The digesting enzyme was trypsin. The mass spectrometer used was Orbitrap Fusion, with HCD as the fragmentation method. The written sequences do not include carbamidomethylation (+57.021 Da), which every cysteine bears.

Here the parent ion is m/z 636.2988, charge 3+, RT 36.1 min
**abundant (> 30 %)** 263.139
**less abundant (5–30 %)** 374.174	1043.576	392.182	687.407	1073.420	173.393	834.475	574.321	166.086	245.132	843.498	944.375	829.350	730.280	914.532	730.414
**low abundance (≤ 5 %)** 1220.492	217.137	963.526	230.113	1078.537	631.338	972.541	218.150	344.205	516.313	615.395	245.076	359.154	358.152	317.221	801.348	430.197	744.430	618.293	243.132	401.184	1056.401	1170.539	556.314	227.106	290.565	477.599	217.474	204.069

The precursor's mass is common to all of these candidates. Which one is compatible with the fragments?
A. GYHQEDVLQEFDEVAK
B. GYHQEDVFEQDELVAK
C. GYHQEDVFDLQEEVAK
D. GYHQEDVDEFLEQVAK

Answer: D
b and y ions that find a matching peak: 6 for A, 6 for B, 6 for C and 14 for D.

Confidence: 99%
Peaks accounted for:
218.15 y2
317.22 y3
344.21 y6 2+
358.15 b3
556.31 y5-H2O
574.32 y5
687.41 y6
730.28 b6
829.35 b7
834.48 y7
944.38 b8
963.53 y8
1056.40 b9-NH3
1073.42 b9
1078.54 y9
1220.49 b10